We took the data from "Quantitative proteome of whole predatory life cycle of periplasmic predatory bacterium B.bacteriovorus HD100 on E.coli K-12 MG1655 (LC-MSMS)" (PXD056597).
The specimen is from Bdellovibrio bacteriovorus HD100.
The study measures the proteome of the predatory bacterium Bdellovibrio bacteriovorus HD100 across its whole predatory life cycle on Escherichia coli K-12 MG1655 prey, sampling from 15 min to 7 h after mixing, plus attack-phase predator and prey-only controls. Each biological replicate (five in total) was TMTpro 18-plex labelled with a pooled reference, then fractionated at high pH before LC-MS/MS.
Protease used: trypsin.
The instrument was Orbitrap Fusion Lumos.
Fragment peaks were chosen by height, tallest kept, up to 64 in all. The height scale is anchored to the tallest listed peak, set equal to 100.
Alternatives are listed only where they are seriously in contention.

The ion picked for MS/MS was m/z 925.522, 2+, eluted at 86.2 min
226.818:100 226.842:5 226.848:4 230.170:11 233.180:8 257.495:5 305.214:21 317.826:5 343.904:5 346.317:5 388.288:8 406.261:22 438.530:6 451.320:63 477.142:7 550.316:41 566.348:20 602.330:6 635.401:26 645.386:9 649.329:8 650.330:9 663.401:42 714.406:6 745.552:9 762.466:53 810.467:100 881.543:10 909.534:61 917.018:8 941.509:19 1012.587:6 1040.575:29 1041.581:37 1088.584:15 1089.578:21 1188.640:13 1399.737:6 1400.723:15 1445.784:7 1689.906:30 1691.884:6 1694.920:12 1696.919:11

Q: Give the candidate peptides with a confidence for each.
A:
- [TMTpro]-TGSIVFMPFDK[TMTpro] (confidence 99%)

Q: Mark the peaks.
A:
- 810.467: y4
- 451.320: y1
- 909.534: b6
- 762.466: b5
- 663.401: b4
- 550.316: b3
- 1041.581: b7 13C
- 1040.575: b7
- 635.401: a4
- 406.261: b1
- 305.214: tag ion
- 566.348: y2
- 941.509: y5
- 1088.584: y6
- 881.543: a6
- 645.386: b4-H2O
- 917.018: precursor-NH3(2+)
- 1399.737: b10
- 1012.587: a7

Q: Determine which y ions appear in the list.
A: y1, y2, y4, y5 and y6.

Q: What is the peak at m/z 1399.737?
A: Peak at m/z 1399.737, assigned b10: the first 10 residues (TGSIVFMPFD), charge 1+.

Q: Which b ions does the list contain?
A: b1, b3, b4, b5, b6, b7 and b10.